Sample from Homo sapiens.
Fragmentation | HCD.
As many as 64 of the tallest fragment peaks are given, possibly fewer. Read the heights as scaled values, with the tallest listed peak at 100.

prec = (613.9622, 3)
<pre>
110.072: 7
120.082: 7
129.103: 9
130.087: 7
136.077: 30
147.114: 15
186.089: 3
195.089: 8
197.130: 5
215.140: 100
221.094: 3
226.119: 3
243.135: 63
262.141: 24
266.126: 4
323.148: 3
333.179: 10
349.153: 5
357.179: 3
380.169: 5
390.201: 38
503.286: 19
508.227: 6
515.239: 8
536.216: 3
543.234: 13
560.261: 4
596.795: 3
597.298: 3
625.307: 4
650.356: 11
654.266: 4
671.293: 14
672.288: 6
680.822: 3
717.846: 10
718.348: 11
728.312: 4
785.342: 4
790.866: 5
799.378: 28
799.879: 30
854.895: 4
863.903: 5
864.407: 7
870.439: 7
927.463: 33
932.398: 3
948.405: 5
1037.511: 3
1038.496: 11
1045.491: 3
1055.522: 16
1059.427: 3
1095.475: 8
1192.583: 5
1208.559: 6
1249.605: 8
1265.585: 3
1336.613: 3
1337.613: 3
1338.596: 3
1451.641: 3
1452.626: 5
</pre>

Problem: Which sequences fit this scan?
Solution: LEYGQGHQGGYFLGAN(deam)K - 0.99

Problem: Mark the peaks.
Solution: 147.114 (y1 +K); 262.141 (y2 +N(deam)); 333.179 (y3 +A); 390.201 (y4 +G); 503.286 (y5 +L); 650.356 (y6 +F); 870.439 (y8 +GY); 927.463 (y9 +G); 1055.522 (y10 +Q); 1192.583 (y11 +H); 596.795 (y11 2+); 1249.605 (y12 +G); 625.307 (y12 2+); 717.846 (y14 2+ +GQ); 799.378 (y15 2+ +Y); 863.903 (y16 2+ +E); 243.135 (b2 +LE); 129.103 (y1-H2O); 130.087 (y1-NH3); 1038.496 (y10-NH3); 680.822 (y13-NH3 2+); 790.866 (y15-NH3 2+); 854.895 (y16-H2O 2+); 215.140 (a2); 186.089 (internal GQ); 195.089 (internal GH); 221.094 (internal YG); 266.126 (internal HQ); 323.148 (internal QGH); 349.153 (internal YGQ); 357.179 (internal LGAN(deam)); 380.169 (internal GQGH); 110.072 (imm(H)); 120.082 (imm(F)); 136.077 (imm(Y)); 597.298 (y11 2+ isotope); 718.348 (y14 2+ isotope); 799.879 (y15 2+ isotope); 864.407 (y16 2+ isotope)

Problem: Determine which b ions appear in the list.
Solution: b2.